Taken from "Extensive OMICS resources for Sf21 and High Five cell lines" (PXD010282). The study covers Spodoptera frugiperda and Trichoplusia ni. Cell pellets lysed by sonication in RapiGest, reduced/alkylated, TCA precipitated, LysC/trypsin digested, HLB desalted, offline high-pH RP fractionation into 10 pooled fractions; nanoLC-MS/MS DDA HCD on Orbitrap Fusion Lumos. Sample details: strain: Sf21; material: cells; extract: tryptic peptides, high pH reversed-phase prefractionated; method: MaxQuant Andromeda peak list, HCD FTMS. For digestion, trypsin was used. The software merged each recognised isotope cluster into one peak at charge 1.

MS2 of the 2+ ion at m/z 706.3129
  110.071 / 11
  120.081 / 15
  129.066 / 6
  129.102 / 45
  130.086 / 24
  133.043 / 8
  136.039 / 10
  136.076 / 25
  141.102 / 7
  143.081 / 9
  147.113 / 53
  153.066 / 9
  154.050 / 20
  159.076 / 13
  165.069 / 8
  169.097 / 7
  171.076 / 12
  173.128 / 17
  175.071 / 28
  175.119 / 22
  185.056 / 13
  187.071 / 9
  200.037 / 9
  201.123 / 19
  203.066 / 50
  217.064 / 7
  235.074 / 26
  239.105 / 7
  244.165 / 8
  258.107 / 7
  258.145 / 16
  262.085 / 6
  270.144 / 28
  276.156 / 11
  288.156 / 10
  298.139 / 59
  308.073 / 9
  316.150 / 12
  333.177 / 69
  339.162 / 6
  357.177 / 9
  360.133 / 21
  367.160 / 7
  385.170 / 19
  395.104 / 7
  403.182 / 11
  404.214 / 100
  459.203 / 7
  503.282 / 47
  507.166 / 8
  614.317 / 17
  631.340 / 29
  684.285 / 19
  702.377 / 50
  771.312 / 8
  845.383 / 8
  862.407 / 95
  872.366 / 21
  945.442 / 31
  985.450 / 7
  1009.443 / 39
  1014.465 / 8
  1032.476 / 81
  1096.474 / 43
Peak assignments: {"147.11": "y1", "276.16": "y2", "333.18": "y3", "404.21": "y4", "503.28": "y5", "631.34": "y6", "702.38": "y7", "862.41": "y8", "1009.44": "y9", "1096.47": "y10", "203.07": "b2", "316.15": "b3", "403.18": "b4", "129.10": "y1-H2O", "130.09": "y1-NH3", "258.15": "y2-H2O", "614.32": "y6-NH3", "845.38": "y8-NH3", "945.44": "y9-CH4SO", "1032.48": "y10-CH4SO", "185.06": "b2-H2O", "298.14": "b3-H2O", "385.17": "b4-H2O", "175.07": "a2", "288.16": "a3", "129.07": "internal AG", "159.08": "internal GE-CO", "173.13": "internal SL-CO", "187.07": "internal GE", "201.12": "internal SL", "217.06": "internal SM[Oxidation]-H2O", "235.07": "internal SM[Oxidation]", "258.11": "internal AGE", "308.07": "internal M[Oxidation]C[Carbamidomethyl]", "357.18": "internal VAGE", "360.13": "internal C[Carbamidomethyl]AQ", "395.10": "internal SM[Oxidation]C[Carbamidomethyl]", "459.20": "internal C[Carbamidomethyl]AQV", "507.17": "internal M[Oxidation]C[Carbamidomethyl]AQ", "133.04": "imm. C(cam)"}
Candidate: DSLSM[Oxidation]C[Carbamidomethyl]AQVAGEK - secure, 99%
Chemical formula: C55H94N16O23S2
Calculated mass: 1410.6119 Da
Precursor error: -0.5 ppm
Explained intensity: 80%
Measured neutral mass: 1410.611 Da